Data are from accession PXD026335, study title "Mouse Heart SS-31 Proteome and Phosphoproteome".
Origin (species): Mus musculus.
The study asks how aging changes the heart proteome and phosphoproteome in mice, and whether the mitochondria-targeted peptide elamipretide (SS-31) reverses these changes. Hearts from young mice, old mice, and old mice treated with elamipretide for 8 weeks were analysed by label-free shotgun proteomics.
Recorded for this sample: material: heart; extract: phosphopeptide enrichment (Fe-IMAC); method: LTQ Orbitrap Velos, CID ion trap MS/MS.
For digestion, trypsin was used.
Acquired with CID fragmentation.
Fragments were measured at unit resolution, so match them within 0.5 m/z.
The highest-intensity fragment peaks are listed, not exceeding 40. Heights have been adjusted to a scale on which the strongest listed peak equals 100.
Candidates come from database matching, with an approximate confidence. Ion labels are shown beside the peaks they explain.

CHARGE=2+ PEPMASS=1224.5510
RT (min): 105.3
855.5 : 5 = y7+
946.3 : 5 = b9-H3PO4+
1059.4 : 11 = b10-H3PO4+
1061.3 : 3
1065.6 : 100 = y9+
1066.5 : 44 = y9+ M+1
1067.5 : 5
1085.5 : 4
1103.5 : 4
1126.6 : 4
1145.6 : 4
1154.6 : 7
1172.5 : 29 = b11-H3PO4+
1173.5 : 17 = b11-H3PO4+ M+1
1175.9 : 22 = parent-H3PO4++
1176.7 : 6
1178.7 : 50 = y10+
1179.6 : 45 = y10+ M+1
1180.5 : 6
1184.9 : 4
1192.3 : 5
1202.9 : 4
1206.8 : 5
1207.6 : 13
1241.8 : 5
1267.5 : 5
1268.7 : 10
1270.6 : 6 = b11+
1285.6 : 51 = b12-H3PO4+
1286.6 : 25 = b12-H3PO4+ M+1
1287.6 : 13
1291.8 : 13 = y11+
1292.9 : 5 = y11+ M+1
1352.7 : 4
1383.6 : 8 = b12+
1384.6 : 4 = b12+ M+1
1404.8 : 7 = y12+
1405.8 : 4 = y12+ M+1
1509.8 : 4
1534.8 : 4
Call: S(+79.97)LGDMSDEELLLPIDDYLAMK - likely / SLGDMS(+79.97)DEELLLPIDDYLAMK - long shot
Same sequence; the site is what is uncertain.